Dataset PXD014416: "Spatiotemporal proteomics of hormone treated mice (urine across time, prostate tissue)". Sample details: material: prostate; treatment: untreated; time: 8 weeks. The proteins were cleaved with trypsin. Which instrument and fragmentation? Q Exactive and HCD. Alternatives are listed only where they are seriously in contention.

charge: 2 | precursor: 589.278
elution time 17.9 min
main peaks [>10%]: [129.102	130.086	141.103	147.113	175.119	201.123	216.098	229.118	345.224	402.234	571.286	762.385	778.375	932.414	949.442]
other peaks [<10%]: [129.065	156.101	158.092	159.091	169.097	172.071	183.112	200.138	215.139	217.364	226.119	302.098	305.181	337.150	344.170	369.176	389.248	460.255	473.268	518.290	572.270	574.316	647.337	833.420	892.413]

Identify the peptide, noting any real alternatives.
DLGNMEENKK
Match confidence: confident

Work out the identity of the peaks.
147.113 → y1 +K
389.248 → y3 +NK
518.290 → y4 +E
647.337 → y5 +E
778.375 → y6 +M
892.413 → y7 +N
949.442 → y8 +G
229.118 → b2 +DL
129.102 → y1-H2O
130.086 → y1-NH3
932.414 → y8-NH3
201.123 → a2
172.071 → int GN

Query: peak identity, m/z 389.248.
m/z: 389.248 | Ion: y3 | Description: the last 3 residues (NKK), charge 1+